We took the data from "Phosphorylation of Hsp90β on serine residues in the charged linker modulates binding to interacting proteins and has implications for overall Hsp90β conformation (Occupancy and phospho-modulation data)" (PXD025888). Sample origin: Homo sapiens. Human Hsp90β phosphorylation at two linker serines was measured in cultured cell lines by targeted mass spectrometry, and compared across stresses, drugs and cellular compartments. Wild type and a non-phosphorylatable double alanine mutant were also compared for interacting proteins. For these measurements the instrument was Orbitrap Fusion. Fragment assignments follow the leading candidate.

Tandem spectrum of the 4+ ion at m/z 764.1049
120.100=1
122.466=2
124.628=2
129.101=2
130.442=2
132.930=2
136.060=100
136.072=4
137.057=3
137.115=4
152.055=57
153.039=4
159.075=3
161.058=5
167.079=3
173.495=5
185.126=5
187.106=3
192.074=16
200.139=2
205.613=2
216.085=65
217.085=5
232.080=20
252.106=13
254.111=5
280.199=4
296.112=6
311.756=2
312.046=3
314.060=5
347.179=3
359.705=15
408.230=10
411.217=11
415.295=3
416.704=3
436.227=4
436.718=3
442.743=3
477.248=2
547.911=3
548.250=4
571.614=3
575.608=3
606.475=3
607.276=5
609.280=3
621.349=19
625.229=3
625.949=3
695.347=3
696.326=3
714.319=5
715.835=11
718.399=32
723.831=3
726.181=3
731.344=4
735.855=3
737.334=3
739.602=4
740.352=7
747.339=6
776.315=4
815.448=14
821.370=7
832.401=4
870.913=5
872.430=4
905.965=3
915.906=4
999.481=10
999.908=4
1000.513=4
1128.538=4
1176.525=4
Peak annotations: 185.126 y1 +R[+10.0083]; 411.217 y3 +PE; 621.349 y5 +PL; 718.399 y6 +P; 359.705 y6++; 815.448 y7 +P; 408.230 y7++; 252.106 b2 +HN; 436.227 b4 +IA; 695.347 b7 +GTT; 832.401 b8 +H; 416.704 b8++; 1176.525 b12; 714.319 b14++ +K[+8.0142]D; 821.370 b16++ +VD; 547.911 b16+++; 870.913 b17++ +V; 442.743 y8-H3PO4++; 999.481 y9-H3PO4; 1128.538 y10-H3PO4; 347.179 b3-H2O; 739.602 precursor-H3PO4++++; 548.250 b16+++ 13C
Putative IDs:
1) HNIAGTTHSGAEK[+8.0142]DVDVSEDS[+79.9663]PPPLPER[+10.0083] (0.98)
PTMs: a heavy SILAC label on K13, phosphorylation on S21 and a heavy SILAC label on R28
Theoretical neutral mass: 3052.3894 Da
Mass error: +0.4 ppm
Intensity explained: 30%
From protein: Tyrosine-protein phosphatase non-receptor type 12 (PTPN12, Q05209)
Position in protein: 653-680
Protein's organism: Homo sapiens
Observed mass: 3052.390 Da
Order not fixed by the main ion series: H1-N2, I3-A4, G5-T7, S9-E12, K13-D14, V15-D16, S18-S21, P24-L25, P26-E27